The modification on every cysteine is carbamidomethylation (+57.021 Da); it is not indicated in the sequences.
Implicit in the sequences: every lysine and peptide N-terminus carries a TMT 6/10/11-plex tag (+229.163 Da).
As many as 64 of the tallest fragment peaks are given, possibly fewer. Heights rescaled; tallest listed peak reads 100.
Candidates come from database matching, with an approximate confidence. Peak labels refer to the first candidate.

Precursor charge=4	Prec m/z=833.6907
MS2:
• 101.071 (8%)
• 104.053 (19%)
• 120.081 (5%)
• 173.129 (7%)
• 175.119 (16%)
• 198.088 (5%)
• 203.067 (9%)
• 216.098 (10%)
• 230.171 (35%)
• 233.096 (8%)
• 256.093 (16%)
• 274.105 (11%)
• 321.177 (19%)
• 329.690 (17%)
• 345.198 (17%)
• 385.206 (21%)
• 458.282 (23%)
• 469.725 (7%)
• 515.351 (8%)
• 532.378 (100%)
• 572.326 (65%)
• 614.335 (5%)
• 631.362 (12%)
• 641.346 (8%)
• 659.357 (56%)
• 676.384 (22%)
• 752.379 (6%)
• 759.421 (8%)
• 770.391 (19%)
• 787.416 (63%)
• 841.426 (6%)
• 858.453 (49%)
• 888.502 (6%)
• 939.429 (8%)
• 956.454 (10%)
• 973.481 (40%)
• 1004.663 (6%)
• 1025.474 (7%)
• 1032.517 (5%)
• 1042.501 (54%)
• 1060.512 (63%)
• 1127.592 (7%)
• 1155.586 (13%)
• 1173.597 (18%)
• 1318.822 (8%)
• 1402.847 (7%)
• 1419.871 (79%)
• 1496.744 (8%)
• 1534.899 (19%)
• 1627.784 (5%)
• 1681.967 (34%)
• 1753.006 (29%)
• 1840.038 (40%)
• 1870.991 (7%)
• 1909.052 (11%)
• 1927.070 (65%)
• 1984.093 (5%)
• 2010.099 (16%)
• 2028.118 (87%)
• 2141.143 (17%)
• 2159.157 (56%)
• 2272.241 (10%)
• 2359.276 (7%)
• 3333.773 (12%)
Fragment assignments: 175.119 y1+ +R, 532.378 y2+ +K, 1004.663 y4+ +KD, 1318.822 y7+ +SQV, 1419.871 y8+ +T, 1534.899 y9+ +D, 1681.967 y10+ +F, 1753.006 y11+ +A, 1840.038 y12+ +S, 1927.070 y13+ +S, 2028.118 y14+ +T, 2159.157 y15+ +M, 2272.241 y16+ +L, 2359.276 y17+ +S, 345.198 b1+ +D, 458.282 b2+ +L, 572.326 b3+ +N, 659.357 b4+ +S, 787.416 b5+ +Q, 858.453 b6+ +A, 973.481 b7+ +D, 1060.512 b8+ +S, 1173.597 b9+ +L, 515.351 y2-NH3+, 1402.847 y8-NH3+, 1909.052 y13-H2O+, 2010.099 y14-H2O+, 2141.143 y15-H2O+, 641.346 b4-H2O+, 770.391 b5-NH3+, 841.426 b6-NH3+, 956.454 b7-NH3+, 1042.501 b8-H2O+, 1155.586 b9-H2O+, 631.362 a4+, 759.421 a5+, 1032.517 a8+, 198.088 internal SQ-H2O, 203.067 internal DS, 216.098 internal SQ, 233.096 internal MT, 256.093 internal ADS-H2O, 274.105 internal ADS, 101.071 Imm-Q, 104.053 Imm-M, 120.081 Imm-F, 230.171 whole tag
Rank 1: DLNSQADSLMTSSAFDTSQVKDKR
Estimated probability: 0.99
Formula: C132[13C]12H238N35[15N]3O49S | Mass error: +0.1 ppm | Share of listed intensity explained: 88% | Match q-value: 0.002 | Order not fixed by the main ion series: S18-V20, K21-D22

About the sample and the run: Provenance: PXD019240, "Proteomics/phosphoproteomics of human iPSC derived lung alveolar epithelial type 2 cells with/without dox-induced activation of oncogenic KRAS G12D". Taxon: Homo sapiens. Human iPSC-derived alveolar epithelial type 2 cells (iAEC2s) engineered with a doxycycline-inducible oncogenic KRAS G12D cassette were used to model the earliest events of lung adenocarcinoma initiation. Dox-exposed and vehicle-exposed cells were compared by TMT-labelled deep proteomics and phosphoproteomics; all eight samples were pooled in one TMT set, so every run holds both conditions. Conditions of this sample: strain: iPSC line with NKX2-1 GFP and SFTPC tdTomato reporters; material: iPSC-derived alveolar epithelial type 2 cells; genotype: doxycycline-inducible KRAS G12D in AAVS1; extract: whole proteome; tmt mix: doxycycline vs vehicle. Cleaved with trypsin. Instrument of acquisition: Q Exactive HF-X. Where isotope peaks gave a fragment's charge, it was converted to its singly charged m/z.